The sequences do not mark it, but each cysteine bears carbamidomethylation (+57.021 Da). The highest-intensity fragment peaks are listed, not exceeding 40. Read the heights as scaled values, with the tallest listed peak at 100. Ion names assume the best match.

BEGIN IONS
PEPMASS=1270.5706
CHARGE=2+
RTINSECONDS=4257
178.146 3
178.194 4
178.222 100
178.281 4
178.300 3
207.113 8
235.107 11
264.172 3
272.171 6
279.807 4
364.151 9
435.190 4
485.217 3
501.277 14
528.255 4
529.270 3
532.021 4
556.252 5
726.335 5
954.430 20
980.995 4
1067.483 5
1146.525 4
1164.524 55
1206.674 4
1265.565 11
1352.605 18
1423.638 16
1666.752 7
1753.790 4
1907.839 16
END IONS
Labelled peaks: y12 (1164.524), y20++ (954.430), y14 (1352.605), y20 (1907.839), y15 (1423.638), y5 (501.277), y13 (1265.565), b2 (235.107), b3 (364.151), a2 (207.113), y17 (1666.752), y2 (272.171), y11 (1067.483), int PGSGWA (556.252), y18 (1753.790), b4 (435.190), y12-H2O (1146.525), int PGSGW (485.217)
Best match: AYEAPTPGSGWASTPGGSYSDAGTPR
P(correct): 99%
Error: +0.6 ppm; Backbone bonds with an ion: 13 of 25; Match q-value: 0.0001; From protein: Putative transcription elongation factor SPT5 homolog 1 (At4g08350, Q9STN3); Residues: 851-876; Protein's organism: Arabidopsis thaliana; Observed mass: 2539.127 Da; Order not fixed by the main ion series: A1-Y2, P5-T6, P7-G8, G10-W11, G16-D21, A22-T24, P25-R26

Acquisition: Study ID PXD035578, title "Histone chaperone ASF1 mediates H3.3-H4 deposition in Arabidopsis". This one is from Arabidopsis thaliana. Sample conditions: strain: Col-0; method: IP-MS, 140 min gradient, Orbitrap. The proteins had been digested by trypsin. Peptide fragmentation: HCD.